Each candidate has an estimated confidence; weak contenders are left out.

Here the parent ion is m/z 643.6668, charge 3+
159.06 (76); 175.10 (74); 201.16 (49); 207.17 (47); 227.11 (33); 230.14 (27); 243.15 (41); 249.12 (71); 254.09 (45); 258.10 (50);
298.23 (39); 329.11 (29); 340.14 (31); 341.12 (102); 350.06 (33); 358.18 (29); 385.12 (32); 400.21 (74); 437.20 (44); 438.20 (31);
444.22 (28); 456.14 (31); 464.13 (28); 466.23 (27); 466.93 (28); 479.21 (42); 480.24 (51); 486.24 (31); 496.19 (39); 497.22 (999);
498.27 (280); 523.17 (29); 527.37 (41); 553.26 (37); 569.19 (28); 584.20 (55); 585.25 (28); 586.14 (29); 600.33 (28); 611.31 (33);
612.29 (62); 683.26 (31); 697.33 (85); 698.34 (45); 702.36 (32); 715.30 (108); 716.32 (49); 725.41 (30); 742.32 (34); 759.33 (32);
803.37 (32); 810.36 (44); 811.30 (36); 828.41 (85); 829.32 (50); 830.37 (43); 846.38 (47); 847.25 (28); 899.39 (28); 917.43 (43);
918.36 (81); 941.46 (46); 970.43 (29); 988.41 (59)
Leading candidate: LSAWQELIAASFDPPQR
Est. probability: 99%
Mods: none
Bond coverage: 11 of 16
Protein: OpcA protein (Tery_4316, Q10WR3)
Order taken from the database: L1-S2, A3-E6, P15-Q16
Fragment ions:
ion	m/z
y1	175.10
y3	400.21
y4	497.22
y5	612.29
y6	759.33
y7	846.38
y8	917.43
y9	988.41
b2	201.16
b6	715.30
b7	828.41
b8	941.46
y4-18	479.21
y4-17	480.24
y6-17	742.32
b3-18	254.09
b6-18	697.33
b7-18	810.36
W immonium	159.06
y4+i	498.27
b6+i	716.32
y7+i	847.25

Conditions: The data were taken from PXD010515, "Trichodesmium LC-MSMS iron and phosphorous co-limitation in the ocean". The sample comes from Trichodesmium erythraeum IMS101. Experimental condition: strain: IMS101. Peptides were generated by digestion with trypsin. Instrument used: Orbitrap Fusion. Fragments were measured at unit resolution, so match them within 0.5 m/z.